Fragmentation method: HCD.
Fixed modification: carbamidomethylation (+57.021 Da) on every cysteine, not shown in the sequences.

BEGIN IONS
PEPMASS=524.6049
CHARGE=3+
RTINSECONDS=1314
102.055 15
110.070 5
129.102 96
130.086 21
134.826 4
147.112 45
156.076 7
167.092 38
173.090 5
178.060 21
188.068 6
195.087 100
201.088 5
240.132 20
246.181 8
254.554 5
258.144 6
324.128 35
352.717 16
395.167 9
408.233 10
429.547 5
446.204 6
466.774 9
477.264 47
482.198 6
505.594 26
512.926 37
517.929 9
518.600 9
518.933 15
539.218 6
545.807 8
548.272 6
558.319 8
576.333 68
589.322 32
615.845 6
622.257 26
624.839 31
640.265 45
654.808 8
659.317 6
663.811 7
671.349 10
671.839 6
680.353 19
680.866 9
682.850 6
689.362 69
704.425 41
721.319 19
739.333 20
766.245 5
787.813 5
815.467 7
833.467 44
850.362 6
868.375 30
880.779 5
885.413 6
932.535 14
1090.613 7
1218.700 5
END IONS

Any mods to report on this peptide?
Nope.

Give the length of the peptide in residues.
It has 16 residues.

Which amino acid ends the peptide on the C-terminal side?
Lysine, K.

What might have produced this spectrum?
GHEASGTVEKVGSSVK
How sure: 99%
Also possible: -

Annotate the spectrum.
102.06 -> Imm-E; 110.07 -> Imm-H; 129.10 -> y1-H2O; 130.09 -> y1-NH3; 147.11 -> y1; 167.09 -> a2; 173.09 -> internal EA-CO; 195.09 -> b2; 201.09 -> internal EA; 240.13 -> internal EK-H2O; 246.18 -> y2; 258.14 -> internal EK; 324.13 -> b3; 352.72 -> y7 2+; 395.17 -> b4; 408.23 -> y8-H2O 2+; 466.77 -> y9 2+; 477.26 -> y5; 482.20 -> b5; 505.59 -> y15 3+; 518.60 -> prec-H2O 3+; 518.93 -> prec-NH3 3+; 539.22 -> b6; 545.81 -> y11 2+; 548.27 -> b11 2+; 558.32 -> y6-H2O; 576.33 -> y6; 589.32 -> y12 2+; 622.26 -> b7-H2O; 624.84 -> y13 2+; 640.27 -> b7; 654.81 -> b14-H2O 2+; 663.81 -> b14 2+; 680.35 -> y14-H2O 2+; 689.36 -> y14 2+; 704.43 -> y7; 721.32 -> b8-H2O; 739.33 -> b8; 833.47 -> y8; 850.36 -> b9-H2O; 868.38 -> b9; 932.54 -> y9; 1090.61 -> y11